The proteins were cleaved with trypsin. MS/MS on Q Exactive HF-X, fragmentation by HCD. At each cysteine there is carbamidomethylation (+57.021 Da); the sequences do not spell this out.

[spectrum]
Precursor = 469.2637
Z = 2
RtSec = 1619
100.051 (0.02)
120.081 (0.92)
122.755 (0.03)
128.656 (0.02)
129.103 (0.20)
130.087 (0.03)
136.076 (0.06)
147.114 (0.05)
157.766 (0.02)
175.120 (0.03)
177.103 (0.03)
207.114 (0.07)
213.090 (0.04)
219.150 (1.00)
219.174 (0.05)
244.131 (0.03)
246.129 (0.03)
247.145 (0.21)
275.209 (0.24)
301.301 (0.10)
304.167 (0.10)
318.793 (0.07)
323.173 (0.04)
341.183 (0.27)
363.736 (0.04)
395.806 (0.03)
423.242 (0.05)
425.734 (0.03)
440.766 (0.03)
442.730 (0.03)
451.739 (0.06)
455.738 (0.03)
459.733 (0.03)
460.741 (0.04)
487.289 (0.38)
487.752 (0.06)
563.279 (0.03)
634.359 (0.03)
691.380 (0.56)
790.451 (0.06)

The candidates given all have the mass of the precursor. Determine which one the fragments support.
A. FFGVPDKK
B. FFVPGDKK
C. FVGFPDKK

C. b and y ion matches: 4 for A, 3 for B and 8 for C.

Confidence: 0.99
Ions assigned:
- y1+, 147.114
- y2+, 275.209
- y4+, 487.289
- y5+, 634.359
- y6+, 691.380
- y7+, 790.451
- b2+, 247.145
- b3+, 304.167
- y1-H2O+, 129.103
- y1-NH3+, 130.087
- a2+, 219.150
- int(PD), 213.090
- int(DK), 244.131
- int(PDK), 341.183
- F immonium, 120.081